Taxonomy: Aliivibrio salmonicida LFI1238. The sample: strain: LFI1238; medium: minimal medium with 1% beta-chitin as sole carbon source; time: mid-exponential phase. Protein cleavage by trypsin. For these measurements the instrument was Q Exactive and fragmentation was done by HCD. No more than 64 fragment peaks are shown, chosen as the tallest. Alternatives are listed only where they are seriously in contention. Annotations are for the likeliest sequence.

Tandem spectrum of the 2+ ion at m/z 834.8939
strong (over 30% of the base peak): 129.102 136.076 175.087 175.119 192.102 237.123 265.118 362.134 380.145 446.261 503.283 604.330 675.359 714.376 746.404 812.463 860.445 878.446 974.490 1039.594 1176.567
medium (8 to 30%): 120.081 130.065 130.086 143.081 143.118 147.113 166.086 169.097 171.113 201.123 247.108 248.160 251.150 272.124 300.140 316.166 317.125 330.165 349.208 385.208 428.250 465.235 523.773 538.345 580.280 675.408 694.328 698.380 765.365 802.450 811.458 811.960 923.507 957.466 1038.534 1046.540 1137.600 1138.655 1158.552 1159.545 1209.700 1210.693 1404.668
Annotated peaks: 136.076 imm. Y, 380.145 b3, 503.283 y5, 974.490 y10, 604.330 y6, 362.134 b3-18, 746.404 y8, 237.123 a2, 1176.567 y11, 129.102 y1-18, 860.445 y9, 265.118 b2, 446.261 y4, 247.108 b2-18, 248.160 y2, 330.165 int(TDL), 316.166 int(LW[+15.9949]), 147.113 y1, 143.081 int(AA), 957.466 y10-17, 428.250 y4-18, 694.328 y13-17^2, 130.086 y1-17, 349.208 y3, 1404.668 y13, 1159.545 y11-17, 317.125 int(W[+15.9949]N), 1158.552 y11-18
Shortlist: {"YTDLW[+15.9949]NNAATGPTTK": 0.90}
Mods: oxidation on W5 | Molecular formula: C73H109N19O26 | Backbone bonds with an ion: 12 of 14 | Observed mass: 1667.773 Da | Order not shown by the fragments: Y1-T2